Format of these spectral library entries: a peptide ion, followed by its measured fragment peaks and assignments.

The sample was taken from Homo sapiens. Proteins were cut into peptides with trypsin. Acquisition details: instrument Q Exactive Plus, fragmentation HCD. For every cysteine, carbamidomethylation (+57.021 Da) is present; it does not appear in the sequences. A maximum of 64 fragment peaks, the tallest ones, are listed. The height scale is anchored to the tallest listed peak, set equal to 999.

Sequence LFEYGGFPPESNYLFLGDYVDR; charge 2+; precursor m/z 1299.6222
111.674	99	?
120.081	247	F immonium
136.076	130	Y immonium
175.118	372	y1
186.140	110	?
196.910	107	?
228.140	119	?
233.164	337	a2
261.160	168	b2
277.119	172	internal-FE
324.154	136	internal-PPE
354.518	117	?
377.085	107	?
388.180	111	?
389.145	110	?
390.202	169	b3
402.927	101	?
492.247	259	?
509.206	122	?
552.278	360	y4
667.306	141	b6
724.324	366	y6
801.367	155	?
837.403	233	y7
874.591	127	?
892.925	727	y15(2+)
893.422	952	b8-H2O
955.007	123	?
984.473	396	y8
1201.394	167	?
1260.623	167	y10
1273.291	137	?
1374.656	245	y11
1462.667	162	?
1611.730	177	?
1665.785	165	?
1784.840	999	y15
1786.804	210	?
1808.457	128	?
1895.016	194	?
Estimated probability: 0.90

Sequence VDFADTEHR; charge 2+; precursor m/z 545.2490
101.071	64	?
102.055	164	E immonium
110.071	184	H immonium
112.087	53	R-NH3 immonium
120.081	999	F immonium
129.066	52	?
129.102	416	?
130.086	101	?
136.076	66	?
141.066	70	?
143.118	51	?
147.113	148	?
155.081	62	?
157.133	173	?
158.092	66	y1-NH3
159.077	90	internal-AD-CO
169.097	169	?
173.128	53	?
175.119	554	y1
183.113	143	?
185.128	93	?
187.071	112	internal-AD
187.108	231	a2
191.118	116	internal-FA-CO
201.085	52	?
201.123	224	?
215.102	248	b2
219.113	91	internal-FA
229.118	174	?
235.107	176	internal-DF-CO
244.092	65	?
263.103	90	internal-DF
272.135	53	?
286.140	95	?
289.162	384	?
301.187	138	?
302.096	59	?
312.178	287	y2
334.140	51	internal-DFA
338.182	82	?
362.172	59	b3
364.668	58	y6(2+)
404.188	71	?
438.202	79	y7(2+)
441.220	62	y3
517.271	85	?
542.266	401	y4
543.263	73	?
604.305	219	?
657.294	513	y5
661.316	60	?
667.399	67	?
673.370	54	?
674.363	87	?
675.342	348	?
728.331	507	y6
789.392	56	?
860.424	67	?
861.407	290	?
875.400	347	y7
904.401	81	?
975.435	59	?
976.435	216	?
990.428	249	y8
Estimated probability: 0.90